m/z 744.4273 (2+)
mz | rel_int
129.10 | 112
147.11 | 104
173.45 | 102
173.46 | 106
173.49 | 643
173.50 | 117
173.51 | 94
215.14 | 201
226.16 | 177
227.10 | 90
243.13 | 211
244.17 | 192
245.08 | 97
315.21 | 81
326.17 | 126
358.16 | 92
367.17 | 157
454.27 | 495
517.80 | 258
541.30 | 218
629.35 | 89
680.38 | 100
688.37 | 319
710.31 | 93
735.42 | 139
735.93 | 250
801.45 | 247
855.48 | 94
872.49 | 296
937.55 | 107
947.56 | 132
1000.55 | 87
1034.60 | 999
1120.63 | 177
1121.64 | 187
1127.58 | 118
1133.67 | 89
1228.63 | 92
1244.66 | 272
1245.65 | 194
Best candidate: KPEVPPVTVPEAPK
Conf.: very high, 99%
Theoretical neutral mass: 1486.8395 Da; Precursor error: +0.3 ppm; Bonds covered: 9 of 13; From protein: Titin (A0A480SN35); Residues: 5430-5443; Organism: Sus scrofa; Neutral mass: 1486.840 Da; Order taken from the database: P6-V9, P10-E11
What each peak is:
147.11,y1+
244.17,y2+
315.21,y3+
541.30,y5+
937.55,y9+
1034.60,y10+
517.80,y10++
1133.67,y11+
680.38,y13++
226.16,b2+
454.27,b4+
947.56,b9+
1244.66,b12+
129.10,y1-H2O+
1245.65,y12-NH3+
735.42,prec-H2O++
735.93,prec-NH3++
227.10,int(PE)
326.17,int(PEV)

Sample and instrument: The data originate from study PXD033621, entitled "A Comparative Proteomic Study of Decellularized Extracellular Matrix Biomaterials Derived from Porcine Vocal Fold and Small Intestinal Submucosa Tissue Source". The material is from Sus scrofa. Vocal fold dECM made by NaCl lysis, nuclease and isopropanol washes, then cryomilling. Lysates run as a single stacking gel band, reduced with DTT, alkylated with iodoacetic acid, trypsin digested. Nano-LC C18 3 h gradient, Orbitrap Fusion, HCD top speed. Conditions of this sample: material: vocal fold; treatment: decellularized. Digestion protease: trypsin. The instrument in this experiment was Orbitrap Fusion.